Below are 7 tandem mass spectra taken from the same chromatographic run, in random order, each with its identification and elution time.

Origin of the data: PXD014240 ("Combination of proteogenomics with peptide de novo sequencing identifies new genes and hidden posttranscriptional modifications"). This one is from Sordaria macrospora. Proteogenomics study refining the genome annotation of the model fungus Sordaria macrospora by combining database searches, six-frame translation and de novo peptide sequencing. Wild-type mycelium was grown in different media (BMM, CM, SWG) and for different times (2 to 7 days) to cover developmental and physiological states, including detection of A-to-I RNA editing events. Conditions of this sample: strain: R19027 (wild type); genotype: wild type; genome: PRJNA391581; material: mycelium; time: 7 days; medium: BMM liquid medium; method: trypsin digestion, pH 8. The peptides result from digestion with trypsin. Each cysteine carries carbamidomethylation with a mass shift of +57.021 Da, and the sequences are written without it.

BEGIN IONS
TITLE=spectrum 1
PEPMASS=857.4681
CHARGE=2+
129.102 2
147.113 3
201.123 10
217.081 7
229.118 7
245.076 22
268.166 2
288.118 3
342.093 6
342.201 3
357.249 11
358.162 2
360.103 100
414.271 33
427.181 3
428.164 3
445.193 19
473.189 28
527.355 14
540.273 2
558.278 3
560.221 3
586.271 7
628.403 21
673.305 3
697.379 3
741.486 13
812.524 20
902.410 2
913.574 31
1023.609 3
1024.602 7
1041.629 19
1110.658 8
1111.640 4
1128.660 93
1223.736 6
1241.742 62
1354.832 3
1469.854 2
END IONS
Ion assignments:
y1-H2O: 129.102
y1: 147.113
int(LS): 201.123
a2: 217.081
int(DI): 229.118
b2: 245.076
int(LGP): 268.166
b3-H2O: 342.093
int(DIL): 342.201
y3: 357.249
int(EDI): 358.162
b3: 360.103
y4: 414.271
a4: 445.193
b4: 473.189
y5: 527.355
a5: 558.278
b5: 586.271
y6: 628.403
b6: 673.305
y7: 741.486
y8: 812.524
b8: 902.410
y9: 913.574
y10-H2O: 1023.609
y10-NH3: 1024.602
y10: 1041.629
y11-H2O: 1110.658
y11-NH3: 1111.640
y11: 1128.660
y12-H2O: 1223.736
y12: 1241.742
y13: 1354.832
y14: 1469.854
Candidate: DEDILSQTALTLGPLK [99%]
RT (min): 86.5

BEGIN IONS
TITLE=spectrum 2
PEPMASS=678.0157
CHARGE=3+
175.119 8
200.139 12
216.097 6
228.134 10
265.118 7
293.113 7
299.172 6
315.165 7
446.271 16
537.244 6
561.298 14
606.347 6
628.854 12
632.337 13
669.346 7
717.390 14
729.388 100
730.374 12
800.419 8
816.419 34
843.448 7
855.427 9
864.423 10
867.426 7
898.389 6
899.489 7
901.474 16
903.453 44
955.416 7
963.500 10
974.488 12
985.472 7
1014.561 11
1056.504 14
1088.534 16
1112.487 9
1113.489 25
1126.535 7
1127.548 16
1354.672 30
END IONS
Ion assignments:
y1: 175.119
int(NL-CO): 200.139
int(TN): 216.097
int(NL): 228.134
int(SNL): 315.165
y4: 446.271
y5: 561.298
y6: 632.337
y7: 729.388
b7: 730.374
y8: 816.419
b8: 843.448
y9: 903.453
y10: 974.488
y11: 1088.534
Candidate: LKDTASNLTNASSPADLASR [99%]
RT (min): 34.6

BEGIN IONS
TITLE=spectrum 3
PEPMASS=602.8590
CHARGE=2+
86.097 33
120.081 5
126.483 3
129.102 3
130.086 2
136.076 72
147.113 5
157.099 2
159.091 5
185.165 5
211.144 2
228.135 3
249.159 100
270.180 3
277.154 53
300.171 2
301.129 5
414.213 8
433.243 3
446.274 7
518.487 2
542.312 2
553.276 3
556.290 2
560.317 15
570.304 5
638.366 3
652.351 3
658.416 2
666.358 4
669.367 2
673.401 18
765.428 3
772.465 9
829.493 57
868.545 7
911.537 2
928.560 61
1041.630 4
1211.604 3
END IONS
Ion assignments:
imm. L/I: 86.097
y1-H2O: 129.102
y1-NH3: 130.086
imm. Y: 136.076
y1: 147.113
int(VG): 157.099
imm. W: 159.091
int(LN): 228.135
a2: 249.159
int(LVG): 270.180
b2: 277.154
int(WL): 300.171
int(NW): 301.129
int(LNW): 414.213
b4: 433.243
y3: 446.274
y4: 560.317
y5: 673.401
y6: 772.465
y7: 829.493
y8-NH3: 911.537
y8: 928.560
y9: 1041.630
Candidate: YLVGVLNWLK [99%]
RT (min): 84.5

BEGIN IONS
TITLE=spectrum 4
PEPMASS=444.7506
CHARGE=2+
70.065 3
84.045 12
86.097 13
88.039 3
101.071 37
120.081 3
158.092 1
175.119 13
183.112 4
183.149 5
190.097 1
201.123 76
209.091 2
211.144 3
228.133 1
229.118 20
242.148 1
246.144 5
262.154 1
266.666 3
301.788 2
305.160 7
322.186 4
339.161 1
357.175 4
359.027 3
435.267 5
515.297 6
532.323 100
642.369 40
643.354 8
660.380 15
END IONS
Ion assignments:
imm. P: 70.065
imm. Q-NH3: 84.045
imm. L/I: 86.097
a1: 88.039
imm. Q: 101.071
imm. F: 120.081
y1-NH3: 158.092
y1: 175.119
int(PI-CO): 183.149
a2: 201.123
int(PI): 211.144
b2: 229.118
int(LQ): 242.148
y4 2+: 266.666
y2-NH3: 305.160
y2: 322.186
b3-H2O: 339.161
b3: 357.175
y3: 435.267
y4-NH3: 515.297
y4: 532.323
y5-NH3: 643.354
y5: 660.380
Candidate: DLQPIFR [99%]
RT (min): 49.1

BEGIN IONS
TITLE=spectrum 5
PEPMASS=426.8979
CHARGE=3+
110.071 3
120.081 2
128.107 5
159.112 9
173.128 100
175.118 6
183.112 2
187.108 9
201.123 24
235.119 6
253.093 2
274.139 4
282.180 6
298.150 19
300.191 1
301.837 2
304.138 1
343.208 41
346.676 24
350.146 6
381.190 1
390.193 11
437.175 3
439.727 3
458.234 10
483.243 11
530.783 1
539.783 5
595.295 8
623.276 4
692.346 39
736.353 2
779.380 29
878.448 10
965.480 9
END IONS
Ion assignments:
imm. H: 110.071
int(SV-CO): 159.112
a2: 173.128
y1: 175.118
b2-H2O: 183.112
int(SV): 187.108
b2: 201.123
int(PH): 235.119
int(HD): 253.093
int(SVS): 274.139
int(ISV-H2O): 282.180
y5 2+: 298.150
int(ISV): 300.191
y3: 343.208
y6 2+: 346.676
int(PHD): 350.146
y7-H2O 2+: 381.190
y7 2+: 390.193
int(SPHD): 437.175
y8 2+: 439.727
y4: 458.234
y9 2+: 483.243
y10-H2O 2+: 530.783
y10 2+: 539.783
y5: 595.295
y6: 692.346
y7: 779.380
y8: 878.448
y9: 965.480
Candidate: SIISVSPHDPAR [99%]
RT (min): 25.7

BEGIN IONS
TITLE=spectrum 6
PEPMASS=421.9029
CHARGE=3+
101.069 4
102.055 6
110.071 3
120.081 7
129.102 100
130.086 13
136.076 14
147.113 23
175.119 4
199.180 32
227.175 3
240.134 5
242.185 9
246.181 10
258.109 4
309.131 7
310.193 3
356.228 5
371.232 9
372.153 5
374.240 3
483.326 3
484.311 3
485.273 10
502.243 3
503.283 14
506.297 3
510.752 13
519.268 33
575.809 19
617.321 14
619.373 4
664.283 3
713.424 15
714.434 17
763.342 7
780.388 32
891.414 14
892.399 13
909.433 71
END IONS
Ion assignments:
imm. Q: 101.069
imm. E: 102.055
y1-H2O: 129.102
y1-NH3: 130.086
imm. Y: 136.076
y1: 147.113
a2: 199.180
b2: 227.175
int(LK): 242.185
y2: 246.181
int(EQ): 258.109
y3-H2O: 356.228
int(LKE): 371.232
int(NEQ): 372.153
y3: 374.240
b4: 484.311
y4-H2O: 485.273
y4: 503.283
y8-NH3 2+: 510.752
y8 2+: 519.268
y9 2+: 575.809
y5: 617.321
y6: 780.388
y7-H2O: 891.414
y7-NH3: 892.399
y7: 909.433
Candidate: LLKEYNEQVK [99%]
RT (min): 13.2

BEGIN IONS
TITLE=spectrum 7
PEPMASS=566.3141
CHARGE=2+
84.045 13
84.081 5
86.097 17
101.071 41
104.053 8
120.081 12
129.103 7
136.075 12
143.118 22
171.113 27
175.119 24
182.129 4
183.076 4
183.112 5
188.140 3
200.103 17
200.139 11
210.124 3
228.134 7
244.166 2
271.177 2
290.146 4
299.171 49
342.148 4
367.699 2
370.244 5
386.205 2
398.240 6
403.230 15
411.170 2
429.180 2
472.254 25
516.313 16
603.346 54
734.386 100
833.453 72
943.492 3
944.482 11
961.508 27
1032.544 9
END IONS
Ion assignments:
imm. Q-NH3: 84.045
imm. L/I: 86.097
imm. Q: 101.071
imm. M: 104.053
a2: 143.118
b2: 171.113
y1: 175.119
int(AQ): 200.103
int(QV-CO): 200.139
int(QV): 228.134
a3: 271.177
y2: 290.146
b3: 299.171
y6 2+: 367.699
a4: 370.244
y3-NH3: 386.205
b4: 398.240
y3: 403.230
y8-H2O 2+: 472.254
y4: 516.313
y5: 603.346
y6: 734.386
y7: 833.453
y8-NH3: 944.482
y8: 961.508
y9: 1032.544
Candidate: VAQVMSLLDR [99%]
RT (min): 54.0